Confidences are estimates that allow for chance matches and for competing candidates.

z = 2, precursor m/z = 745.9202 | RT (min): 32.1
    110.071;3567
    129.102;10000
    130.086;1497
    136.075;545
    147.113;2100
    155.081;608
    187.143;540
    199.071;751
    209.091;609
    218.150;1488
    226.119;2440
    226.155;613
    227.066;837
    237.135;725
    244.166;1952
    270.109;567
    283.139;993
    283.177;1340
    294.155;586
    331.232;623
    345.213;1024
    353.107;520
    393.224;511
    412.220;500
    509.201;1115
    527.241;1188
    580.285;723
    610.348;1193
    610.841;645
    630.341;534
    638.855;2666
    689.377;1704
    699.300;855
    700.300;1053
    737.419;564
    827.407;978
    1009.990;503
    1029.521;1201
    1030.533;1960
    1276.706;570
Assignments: 147.113: y1 +K; 244.166: y2 +P; 345.213: y3 +T; 610.348: y11++; 1276.706: y12 +G; 638.855: y12++; 689.377: y13++ +T; 129.102: y1-H2O; 130.086: y1-NH3; 226.155: y2-H2O; 630.341: y12-NH3++; 187.143: a2; 270.109: int(GPD); 110.071: imm H
Possible sequences:
#1 ITGPDANVHLKTPK	0.90
PTMs: none
Chemical formula: C66H111N19O20
Calculated mass: 1489.8253 Da
Precursor mass error: +0.4 ppm
Explained intensity: 54%
Stretches of unproven order: P4-K11

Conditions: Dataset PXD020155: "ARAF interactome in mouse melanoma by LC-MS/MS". Organism(s): Mus musculus. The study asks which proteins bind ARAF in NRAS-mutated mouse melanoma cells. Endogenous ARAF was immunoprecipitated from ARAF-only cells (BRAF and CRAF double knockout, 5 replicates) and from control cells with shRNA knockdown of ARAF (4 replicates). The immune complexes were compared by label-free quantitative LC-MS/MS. Conditions of this sample: strain: NRAS-mutated mouse melanoma cells; material: cultured melanoma cells; medium: HAM F-12 with 10% fetal bovine serum; extract: anti-ARAF immunoprecipitation, on-bead tryptic digest. The digest was prepared with trypsin. Instrument and fragmentation method: Q Exactive HF-X, HCD.